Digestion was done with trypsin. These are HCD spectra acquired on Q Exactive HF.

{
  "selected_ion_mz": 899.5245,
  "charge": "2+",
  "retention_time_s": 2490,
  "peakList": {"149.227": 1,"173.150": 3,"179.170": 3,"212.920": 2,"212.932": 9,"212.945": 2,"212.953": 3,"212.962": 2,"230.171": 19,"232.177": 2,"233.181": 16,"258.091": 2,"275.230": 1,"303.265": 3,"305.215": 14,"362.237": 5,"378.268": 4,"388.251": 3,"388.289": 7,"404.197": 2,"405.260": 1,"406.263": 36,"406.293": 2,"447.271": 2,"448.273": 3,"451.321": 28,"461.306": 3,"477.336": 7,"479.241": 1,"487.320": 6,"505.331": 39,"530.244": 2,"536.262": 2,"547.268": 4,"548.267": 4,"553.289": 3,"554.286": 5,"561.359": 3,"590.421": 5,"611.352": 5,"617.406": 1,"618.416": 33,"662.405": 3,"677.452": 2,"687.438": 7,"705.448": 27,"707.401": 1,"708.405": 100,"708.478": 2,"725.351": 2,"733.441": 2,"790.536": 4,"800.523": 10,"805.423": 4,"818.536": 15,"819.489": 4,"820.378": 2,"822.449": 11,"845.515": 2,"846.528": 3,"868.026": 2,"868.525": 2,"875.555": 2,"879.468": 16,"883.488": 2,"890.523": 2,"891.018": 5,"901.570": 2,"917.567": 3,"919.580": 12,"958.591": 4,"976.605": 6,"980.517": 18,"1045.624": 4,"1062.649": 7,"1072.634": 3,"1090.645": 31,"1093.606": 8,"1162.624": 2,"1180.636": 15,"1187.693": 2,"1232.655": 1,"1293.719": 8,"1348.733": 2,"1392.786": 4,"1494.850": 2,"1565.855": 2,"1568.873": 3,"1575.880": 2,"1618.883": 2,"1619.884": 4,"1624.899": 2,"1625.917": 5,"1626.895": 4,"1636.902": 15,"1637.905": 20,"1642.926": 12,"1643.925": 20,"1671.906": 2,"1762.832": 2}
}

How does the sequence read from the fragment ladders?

A neutral mass of 1797.034 Da follows from the precursor at m/z 899.5245 with charge 2+.

y series read C-terminus first; origin at water plus a proton (19.018):
y1 451.321: +432.303 = K(+304.21)
y2 611.352: +160.031 = C(+57.02)
y3 708.405: +97.053 = P
y4 822.449: +114.044 = N
y5 879.468: +57.019 = G
y6 980.517: +101.049 = T
y7 1093.606: +113.089 = L/I
y8 1180.636: +87.030 = S
y9 1293.719: +113.083 = L/I
y10 1392.786: +99.067 = V
Taking the last y ion from MH+ leaves 405.26 = T with the terminal +304.21

b series read N-terminus first; origin at a proton (1.007):
b1 406.263: +405.256 = T with the terminal +304.21
b2 505.331: +99.068 = V
b3 618.416: +113.085 = L/I
b4 705.448: +87.032 = S
b5 818.536: +113.088 = L/I
b6 919.580: +101.044 = T
b7 976.605: +57.025 = G
b8 1090.645: +114.040 = N
b9 1187.693: +97.048 = P
Remaining mass between the last b ion and MH+ - H2O: 592.34 = maybe C(+57.02) + K(+304.21); order not shown

Spectrum assigned to [+304.2071]-TVLSLTGNPC[+57.0215]K[+304.2071] (calc. 1797.032 Da). Telling L from I takes more than these masses.

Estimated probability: 99%
Explained peaks: y1 (451.321), y2 (611.352), y3 (708.405), y4 (822.449), y5 (879.468), y6 (980.517), y7 (1093.606), y8 (1180.636), y9 (1293.719), y10 (1392.786), b1 (406.263), b2 (505.331), b3 (618.416), b4 (705.448), b5 (818.536), b6 (919.580), b7 (976.605), b8 (1090.645), b9 (1187.693), y4-NH3 (805.423), y8-H2O (1162.624), b2-H2O (487.320), b4-H2O (687.438), b5-H2O (800.523), b6-H2O (901.570), b7-H2O (958.591), b8-H2O (1072.634), a1 (378.268), a2 (477.336), a3 (590.421), a4 (677.452), a5 (790.536), a8 (1062.649), p-H2O 2+ (890.523), p-NH3 2+ (891.018), int PC[+57.0215] (258.091), intact tag (305.215)